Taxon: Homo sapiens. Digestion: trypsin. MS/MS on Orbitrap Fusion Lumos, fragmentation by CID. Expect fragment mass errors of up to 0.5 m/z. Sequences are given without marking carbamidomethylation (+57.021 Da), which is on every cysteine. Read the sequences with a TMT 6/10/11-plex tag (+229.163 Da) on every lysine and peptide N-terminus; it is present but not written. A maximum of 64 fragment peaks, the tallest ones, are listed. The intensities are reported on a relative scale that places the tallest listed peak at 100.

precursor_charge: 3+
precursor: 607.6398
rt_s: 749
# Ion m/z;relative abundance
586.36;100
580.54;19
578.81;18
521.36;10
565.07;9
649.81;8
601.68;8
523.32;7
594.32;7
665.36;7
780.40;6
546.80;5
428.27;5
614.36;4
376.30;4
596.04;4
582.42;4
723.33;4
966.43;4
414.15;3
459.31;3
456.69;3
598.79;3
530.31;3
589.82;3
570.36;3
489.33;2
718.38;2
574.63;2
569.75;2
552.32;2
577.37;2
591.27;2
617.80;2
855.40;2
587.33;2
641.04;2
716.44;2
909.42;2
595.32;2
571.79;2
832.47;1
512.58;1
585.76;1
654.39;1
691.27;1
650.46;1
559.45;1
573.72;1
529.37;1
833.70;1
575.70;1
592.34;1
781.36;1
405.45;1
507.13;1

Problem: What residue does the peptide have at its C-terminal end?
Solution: Residue: lysine (K).

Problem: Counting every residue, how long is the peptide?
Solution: Its length is 13 residues.

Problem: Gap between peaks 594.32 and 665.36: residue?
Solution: Here the gap is 71.04, a match for alanine (A) with its residue mass of 71.04.

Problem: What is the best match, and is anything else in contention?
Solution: VM(+15.99)AGNHGEDAAM(+15.99)K
Match confidence: very strong

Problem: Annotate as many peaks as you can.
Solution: 376.30 (y1) | 428.27 (b6++) | 456.69 (b7++) | 521.36 (b8++) | 523.32 (y2) | 578.81 (b9++) | 586.36 (b4-H2O) | 587.33 (b4-H2O iso1) | 594.32 (y3) | 595.32 (y3 iso1) | 601.68 (precursor-H2O+++) | 614.36 (b10++) | 649.81 (b11++) | 665.36 (y4) | 718.38 (b5) | 723.33 (b12++) | 780.40 (y5) | 781.36 (y5 iso1) | 966.43 (y7)

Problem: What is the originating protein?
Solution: Late secretory pathway protein AVL9 homolog (AVL9, Q8NBF6), residues 280 to 292.

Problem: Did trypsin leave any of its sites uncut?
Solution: Zero.

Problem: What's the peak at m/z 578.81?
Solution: The peak at m/z 578.81 is assigned to b9++, which represents the first 9 residues (VMAGNHGED), charge 2+.